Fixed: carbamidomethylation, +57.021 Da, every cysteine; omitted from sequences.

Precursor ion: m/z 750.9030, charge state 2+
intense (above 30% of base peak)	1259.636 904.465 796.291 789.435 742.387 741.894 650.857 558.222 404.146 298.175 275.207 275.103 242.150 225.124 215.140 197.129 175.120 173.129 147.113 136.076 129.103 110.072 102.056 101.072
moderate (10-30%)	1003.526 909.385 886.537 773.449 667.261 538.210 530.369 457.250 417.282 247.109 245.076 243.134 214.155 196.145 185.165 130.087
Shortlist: {"QLEDELQDLAAKK": "99%"}
Modifications: none; Molecular formula: C64H109N17O24; Calculated mass: 1499.7831 Da; Backbone bonds with an ion: 7 of 12; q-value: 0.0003; From protein: Serine/threonine-protein kinase MRCK beta (CDC42BPB, Q9Y5S2); Residues: 796-808; Species: Homo sapiens; Stretches of unproven order: Q1-L2, E3-E5, Q7-D8
Peak labels: 147.113 is y1+ +K, 275.207 is y2+ +K, 417.282 is y4+ +AA, 530.369 is y5+ +L, 773.449 is y7+ +QD, 886.537 is y8+ +L, 1259.636 is y11+ +EDE, 242.150 is b2+ +QL, 129.103 is y1-H2O+, 130.087 is y1-NH3+, 225.124 is b2-NH3+, 101.072 is a1+, 214.155 is a2+, 741.894 is precursor-H2O++, 742.387 is precursor-NH3++, 102.056 is E immonium

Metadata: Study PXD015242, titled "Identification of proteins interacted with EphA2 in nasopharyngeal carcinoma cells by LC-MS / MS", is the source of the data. The sample originates from Homo sapiens. Recorded for this sample: strain: 5-8F nasopharyngeal carcinoma cell line; material: cell lysate; health: nasopharyngeal carcinoma; extract: anti-EphA2 co-immunoprecipitate, SDS-PAGE in-gel tryptic digest. The protease here was trypsin. These are HCD spectra acquired on Q Exactive.